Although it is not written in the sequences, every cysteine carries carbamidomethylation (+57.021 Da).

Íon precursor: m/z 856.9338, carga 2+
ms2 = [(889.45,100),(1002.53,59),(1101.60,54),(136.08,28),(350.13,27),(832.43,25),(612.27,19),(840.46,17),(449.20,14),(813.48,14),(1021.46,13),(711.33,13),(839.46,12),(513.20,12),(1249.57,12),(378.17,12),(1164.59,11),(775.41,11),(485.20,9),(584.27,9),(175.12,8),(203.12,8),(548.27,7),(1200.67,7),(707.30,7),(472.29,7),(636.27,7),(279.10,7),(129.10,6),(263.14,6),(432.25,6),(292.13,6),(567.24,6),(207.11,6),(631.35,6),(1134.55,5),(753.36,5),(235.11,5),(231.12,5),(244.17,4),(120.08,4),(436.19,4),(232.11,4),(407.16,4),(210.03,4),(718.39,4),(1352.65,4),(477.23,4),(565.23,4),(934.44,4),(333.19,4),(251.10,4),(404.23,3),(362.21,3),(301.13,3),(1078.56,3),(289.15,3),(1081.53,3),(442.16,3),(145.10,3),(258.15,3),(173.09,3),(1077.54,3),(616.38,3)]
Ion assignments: 175.12: y1 | 333.19: y3 | 404.23: y4 | 631.35: y7 | 718.39: y8 | 775.41: y9 | 832.43: y10 | 889.45: y11 | 1002.53: y12 | 1101.60: y13 | 1200.67: y14 | 235.11: b2 | 350.13: b3 | 513.20: b4 | 612.27: b5 | 711.33: b6 | 207.11: a2 | 485.20: a4 | 584.27: a5 | 251.10: YD-CO internal | 263.14: YV internal | 279.10: YD internal | 362.21: YVV internal | 378.17: DYV internal | 442.16: YDY internal | 477.23: DYVV internal | 136.08: imm Y
Candidate: AYDYVVIGGGSGGIASAR
How sure: 99%
Competing matches: none close
Elemental formula: C75H117N21O25
Precursor error: +0.1 ppm
Bonds covered: 13 of 17
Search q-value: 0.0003
Organism: Nematostella vectensis
Stretches of unproven order: A1-Y2, G12-I14, S16-A17

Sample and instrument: organism=Nematostella vectensis. The study compares proteomes, especially toxin abundances, across life stages of the sea anemone Nematostella vectensis. Unfertilized eggs (4 replicates) were re-run separately from other stages to avoid carry-over of abundant adult toxins, and one adult female sample was re-run for comparability with the earlier dataset. Proteolysis: trypsin. What were the spectra measured on? Q Exactive. Where isotope peaks gave a fragment's charge, it was converted to its singly charged m/z.